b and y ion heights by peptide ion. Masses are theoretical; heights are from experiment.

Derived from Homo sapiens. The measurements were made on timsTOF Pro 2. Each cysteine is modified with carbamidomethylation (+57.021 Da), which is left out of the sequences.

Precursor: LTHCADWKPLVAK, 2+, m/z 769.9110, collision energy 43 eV
317.218 70 y3
352.198 80 b3
512.229 82 b4
527.355 90 y5
583.266 100 b5
655.450 75 y6
698.293 54 b6
841.529 77 y7
884.372 72 b7
1012.467 62 b8
1027.594 37 y9
1187.624 30 y10

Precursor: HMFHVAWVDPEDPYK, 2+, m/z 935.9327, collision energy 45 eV
269.107 33 b2
310.176 33 y2
407.229 92 y3
416.175 60 b3
522.256 38 y4
553.234 85 b4
652.302 79 b5
723.340 61 b6
748.351 100 y6
863.378 58 y7
909.419 46 b7
962.447 24 y8
1008.487 81 b8
1123.514 69 b9
1148.526 17 y9
1219.563 47 y10
1220.567 60 b10
1318.631 26 y11
1464.636 25 b12

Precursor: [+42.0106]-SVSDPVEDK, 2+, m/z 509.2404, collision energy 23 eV
229.118 16 b2
316.150 14 b3
391.182 14 y3
490.251 28 y4
587.304 12 y5
702.330 16 y6
756.341 7 b7
789.362 100 y7

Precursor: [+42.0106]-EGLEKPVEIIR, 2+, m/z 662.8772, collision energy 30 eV
288.203 42 y2
401.287 44 y3
530.330 100 y4
599.304 37 b5
696.356 35 b6
726.451 89 y6
795.425 33 b7
924.467 25 b8
1037.551 30 b9
1150.635 28 b10

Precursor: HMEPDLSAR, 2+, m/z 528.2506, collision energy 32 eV
246.156 41 y2
269.107 40 b2
333.188 31 y3
446.272 54 y4
561.299 41 y5
658.352 82 y6
723.313 31 b6
787.394 65 y7
810.345 35 b7
918.435 100 y8

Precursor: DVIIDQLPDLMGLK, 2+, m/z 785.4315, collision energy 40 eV
317.218 46 y3
328.187 100 b3
773.423 69 y7
797.440 31 b7
886.507 33 y8
1014.565 24 y9
1129.592 5 y10
1242.676 19 y11

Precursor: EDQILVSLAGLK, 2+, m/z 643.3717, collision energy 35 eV
245.077 46 b2
317.218 100 y3
373.135 44 b3
388.255 23 y4
486.219 48 b4
501.340 29 y5
588.372 30 y6
687.440 50 y7
800.524 48 y8
898.488 44 b8
913.608 47 y9
969.525 32 b9
1139.631 18 b11